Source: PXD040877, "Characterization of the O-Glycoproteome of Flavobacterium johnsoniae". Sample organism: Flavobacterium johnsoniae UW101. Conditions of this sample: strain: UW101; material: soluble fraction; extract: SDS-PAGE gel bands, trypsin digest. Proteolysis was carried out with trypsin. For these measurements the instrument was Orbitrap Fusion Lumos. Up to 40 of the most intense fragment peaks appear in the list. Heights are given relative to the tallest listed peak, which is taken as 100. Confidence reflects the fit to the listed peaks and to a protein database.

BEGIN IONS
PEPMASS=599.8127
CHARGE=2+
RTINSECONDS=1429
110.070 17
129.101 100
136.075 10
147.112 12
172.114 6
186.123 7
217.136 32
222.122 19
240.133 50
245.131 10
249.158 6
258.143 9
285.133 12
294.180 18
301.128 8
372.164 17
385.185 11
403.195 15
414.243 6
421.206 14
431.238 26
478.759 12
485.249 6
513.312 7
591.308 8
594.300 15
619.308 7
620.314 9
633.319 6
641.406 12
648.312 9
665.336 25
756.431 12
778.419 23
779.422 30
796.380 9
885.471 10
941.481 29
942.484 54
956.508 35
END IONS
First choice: EKYLAYHFK
Conf.: confident
Chemical formula: C59H83N13O14
Calculated mass: 1197.6182 Da
Bond coverage: 7 of 8
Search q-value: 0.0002
Taxon: Flavobacterium johnsoniae
Precursor neutral mass: 1197.611 Da
Residues whose order the peaks leave open: E1-K2
Fragment assignments: H immonium at 110.070, y1-18 at 129.101, Y immonium at 136.075, y1 at 147.112, b2-18 at 240.133, b2 at 258.143, y2 at 294.180, int. AYH at 372.164, b3-18 at 403.195, b3 at 421.206, y3 at 431.238, int. LAYH at 485.249, y4 at 594.300, y5-17 at 648.312, y5 at 665.336, y6 at 778.419, y7 at 941.481